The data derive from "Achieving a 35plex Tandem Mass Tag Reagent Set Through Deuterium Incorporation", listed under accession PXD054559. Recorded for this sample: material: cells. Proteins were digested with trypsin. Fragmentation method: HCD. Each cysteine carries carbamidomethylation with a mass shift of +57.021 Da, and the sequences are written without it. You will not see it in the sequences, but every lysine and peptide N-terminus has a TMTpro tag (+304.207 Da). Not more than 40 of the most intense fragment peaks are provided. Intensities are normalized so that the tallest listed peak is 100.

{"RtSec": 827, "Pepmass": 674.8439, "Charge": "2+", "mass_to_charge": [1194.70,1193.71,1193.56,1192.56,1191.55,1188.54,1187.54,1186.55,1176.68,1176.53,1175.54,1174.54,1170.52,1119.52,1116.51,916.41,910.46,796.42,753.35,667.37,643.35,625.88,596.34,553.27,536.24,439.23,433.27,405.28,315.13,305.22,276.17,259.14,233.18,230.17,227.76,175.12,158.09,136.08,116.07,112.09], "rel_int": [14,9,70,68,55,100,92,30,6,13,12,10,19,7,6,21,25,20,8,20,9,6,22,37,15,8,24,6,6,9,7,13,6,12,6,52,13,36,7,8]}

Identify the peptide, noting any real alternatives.
QYAENYTR
Confidence: 0.99

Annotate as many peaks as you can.
y1: 175.12
y2: 276.17
y3: 439.23
y4: 553.27
y6: 753.35
y7: 916.41
b1: 433.27
b2: 596.34
b3: 667.37
b4: 796.42
b5: 910.46
y1-NH3: 158.09
y2-NH3: 259.14
y4-NH3: 536.24
a1: 405.28
int(AEN): 315.13
immonium R-NH3: 112.09
immonium Y: 136.08
whole tag: 305.22